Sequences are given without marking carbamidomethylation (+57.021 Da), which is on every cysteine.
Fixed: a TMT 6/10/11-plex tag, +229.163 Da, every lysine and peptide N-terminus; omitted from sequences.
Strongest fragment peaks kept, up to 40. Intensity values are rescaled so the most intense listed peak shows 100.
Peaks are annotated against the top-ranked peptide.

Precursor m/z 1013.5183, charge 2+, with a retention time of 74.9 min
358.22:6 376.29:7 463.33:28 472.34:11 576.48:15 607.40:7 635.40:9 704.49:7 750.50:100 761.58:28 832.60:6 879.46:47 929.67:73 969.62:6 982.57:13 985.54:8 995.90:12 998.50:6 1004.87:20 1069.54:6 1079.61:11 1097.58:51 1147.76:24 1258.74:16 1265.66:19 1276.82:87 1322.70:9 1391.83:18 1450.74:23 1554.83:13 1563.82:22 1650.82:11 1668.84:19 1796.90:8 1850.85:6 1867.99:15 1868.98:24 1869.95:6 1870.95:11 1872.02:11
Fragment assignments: {"376.29": "y(1) +K", "463.33": "y(2) +S", "576.48": "y(3) +I", "704.49": "y(4) +Q", "761.58": "y(5) +G", "832.60": "y(6) +A", "929.67": "y(7) +P", "1147.76": "y(9) +MS", "1276.82": "y(10) +E", "1391.83": "y(11) +D", "1554.83": "y(12) +Y", "1668.84": "y(13) +N", "358.22": "b(1) +Q", "472.34": "b(2) +N", "635.40": "b(3) +Y", "750.50": "b(4) +D", "879.46": "b(5) +E", "1097.58": "b(7) +MS", "1265.66": "b(9) +PA", "1322.70": "b(10) +G", "1450.74": "b(11) +Q", "1563.82": "b(12) +I", "1650.82": "b(13) +S", "1258.74": "y(10)-H2O", "1079.61": "b(7)-H2O", "607.40": "a(3)", "982.57": "a(6)", "1069.54": "a(7)", "1004.87": "precursor-H2O++"}
First choice: QNYDEMSPAGQISK (99%)
Modifications: only the fixed ones; Formula: C81[13C]8H142N20[15N]2O29S; Precursor mass error: -1.1 ppm; Bonds covered: 12 of 13; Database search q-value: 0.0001; Organism: Homo sapiens; Measured neutral mass: 2025.022 Da

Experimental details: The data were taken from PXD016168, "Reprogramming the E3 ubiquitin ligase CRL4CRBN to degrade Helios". The sample comes from Homo sapiens. The proteins had been digested by trypsin. MS instrument: Orbitrap Fusion Lumos | fragmentation: CID. Fragment tolerance: 0.5 m/z.